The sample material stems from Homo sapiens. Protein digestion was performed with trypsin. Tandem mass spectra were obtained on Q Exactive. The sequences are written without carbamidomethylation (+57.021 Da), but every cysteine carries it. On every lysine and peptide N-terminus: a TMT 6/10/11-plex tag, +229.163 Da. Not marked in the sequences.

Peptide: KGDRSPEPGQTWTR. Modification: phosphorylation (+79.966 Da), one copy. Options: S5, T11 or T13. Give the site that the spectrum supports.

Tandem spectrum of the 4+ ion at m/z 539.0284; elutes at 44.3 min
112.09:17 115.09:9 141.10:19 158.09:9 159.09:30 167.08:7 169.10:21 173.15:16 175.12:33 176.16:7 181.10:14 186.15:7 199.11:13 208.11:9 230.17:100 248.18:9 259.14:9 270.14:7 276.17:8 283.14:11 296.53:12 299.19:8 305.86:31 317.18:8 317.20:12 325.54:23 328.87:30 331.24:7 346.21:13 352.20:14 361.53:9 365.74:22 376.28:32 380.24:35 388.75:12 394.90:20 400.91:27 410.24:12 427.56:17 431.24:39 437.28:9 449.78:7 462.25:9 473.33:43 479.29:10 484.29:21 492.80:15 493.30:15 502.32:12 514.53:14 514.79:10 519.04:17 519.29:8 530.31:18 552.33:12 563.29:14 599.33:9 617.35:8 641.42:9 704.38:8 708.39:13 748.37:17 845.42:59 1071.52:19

The site of modification is S5; the peptide is KGDRS(ph)PEPGQTWTR. A fit to y6 at 748.37, y7 at 845.42 and y9 at 1071.52 is obtained with S5 and not with T11. Agreement with y6 at 748.37, y7 at 845.42 and y9 at 1071.52 is found for S5 but not for T13.

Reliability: near certain
Peak assignments:
immonium R-NH3 112.09
y1-NH3 158.09
immonium W 159.09
y1 175.12
cleaved tag 230.17
y2-NH3 259.14
y2 276.17
PGQ internal 283.14
b4³⁺ 305.86
b5³⁺ 361.53
b3²⁺ 380.24
b4-NH3²⁺ 449.78
y3 462.25
b5-H3PO4²⁺ 492.80
p-H3PO4⁴⁺ 514.53
p-H3PO4⁴⁺ iso1 514.79
y4 563.29
y6 748.37
y7 845.42
y9 1071.52